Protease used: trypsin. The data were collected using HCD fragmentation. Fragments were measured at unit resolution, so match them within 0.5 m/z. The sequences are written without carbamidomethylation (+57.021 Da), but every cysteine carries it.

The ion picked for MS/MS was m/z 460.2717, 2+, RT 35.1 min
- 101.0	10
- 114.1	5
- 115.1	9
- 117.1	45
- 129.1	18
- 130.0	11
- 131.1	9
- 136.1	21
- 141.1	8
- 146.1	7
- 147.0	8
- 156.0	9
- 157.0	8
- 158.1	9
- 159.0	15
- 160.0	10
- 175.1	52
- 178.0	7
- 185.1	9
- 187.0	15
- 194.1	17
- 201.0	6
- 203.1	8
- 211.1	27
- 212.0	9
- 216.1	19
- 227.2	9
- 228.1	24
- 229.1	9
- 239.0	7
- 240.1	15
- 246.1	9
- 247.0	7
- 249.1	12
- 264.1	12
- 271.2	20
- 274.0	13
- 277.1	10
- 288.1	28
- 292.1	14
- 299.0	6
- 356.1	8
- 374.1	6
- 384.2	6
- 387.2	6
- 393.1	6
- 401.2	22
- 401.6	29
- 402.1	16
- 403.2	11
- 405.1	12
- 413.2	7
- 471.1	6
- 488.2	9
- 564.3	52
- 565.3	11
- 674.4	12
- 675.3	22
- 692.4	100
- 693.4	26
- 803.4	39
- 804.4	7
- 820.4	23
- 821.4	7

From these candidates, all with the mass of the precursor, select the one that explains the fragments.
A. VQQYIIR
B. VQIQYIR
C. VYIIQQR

VQQYIIR (A).

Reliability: 99%
Annotation:
175.1	y1+
288.1	y2+
401.2	y3+
564.3	y4+
692.4	y5+
820.4	y6+
228.1	b2+
356.1	b3+
271.2	y2-NH3+
384.2	y3-NH3+
211.1	b2-NH3+
136.1	Y immonium
565.3	y4+ M+1
693.4	y5+ M+1
821.4	y6+ M+1